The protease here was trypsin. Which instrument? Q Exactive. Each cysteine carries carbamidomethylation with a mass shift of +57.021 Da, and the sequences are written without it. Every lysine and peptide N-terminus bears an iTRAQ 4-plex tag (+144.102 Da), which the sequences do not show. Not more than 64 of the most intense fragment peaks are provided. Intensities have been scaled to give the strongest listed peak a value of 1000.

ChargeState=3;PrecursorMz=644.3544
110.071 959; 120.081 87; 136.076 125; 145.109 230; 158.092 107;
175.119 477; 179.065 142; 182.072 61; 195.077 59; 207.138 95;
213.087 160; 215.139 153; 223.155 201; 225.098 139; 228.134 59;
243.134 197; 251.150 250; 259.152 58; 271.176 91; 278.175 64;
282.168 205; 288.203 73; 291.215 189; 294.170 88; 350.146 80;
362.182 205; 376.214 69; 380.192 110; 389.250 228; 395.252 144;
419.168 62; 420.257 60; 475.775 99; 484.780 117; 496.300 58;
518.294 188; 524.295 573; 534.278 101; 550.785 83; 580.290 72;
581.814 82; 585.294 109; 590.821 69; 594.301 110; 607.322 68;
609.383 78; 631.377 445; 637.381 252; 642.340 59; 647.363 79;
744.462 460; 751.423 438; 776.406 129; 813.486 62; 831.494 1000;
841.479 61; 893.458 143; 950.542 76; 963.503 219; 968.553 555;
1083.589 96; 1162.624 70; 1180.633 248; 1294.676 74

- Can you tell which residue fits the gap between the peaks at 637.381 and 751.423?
  Spacing 114.042 -> asparagine (N), residue mass 114.043.

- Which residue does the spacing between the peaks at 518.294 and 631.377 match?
  Gap: 113.083 | Match: leucine or isoleucine (L/I) | Residue mass: 113.084

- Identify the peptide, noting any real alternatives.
  HLEINPDHSIIETLR (confidence 0.99)

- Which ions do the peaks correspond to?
    175.119 y1
  288.203 y2
  389.250 y3
  518.294 y4
  631.377 y5
  744.462 y6
  831.494 y7
  968.553 y8
  484.780 y8^2
  1083.589 y9
  1180.633 y10
  590.821 y10^2
  1294.676 y11
  282.168 b1
  395.252 b2
  524.295 b3
  637.381 b4
  751.423 b5
  376.214 b5^2
  963.503 b7
  550.785 b8^2
  594.301 b9^2
  158.092 y1-17
  271.176 y2-17
  813.486 y7-18
  950.542 y8-18
  475.775 y8-18^2
  1162.624 y10-18
  581.814 y10-18^2
  585.294 b9-18^2
  496.300 a3
  609.383 a4
  213.087 int PD
  215.139 int TL
  225.098 int HS
  228.134 int IN
  243.134 int LE
  350.146 int PDH
  110.071 H immonium
  145.109 cleaved tag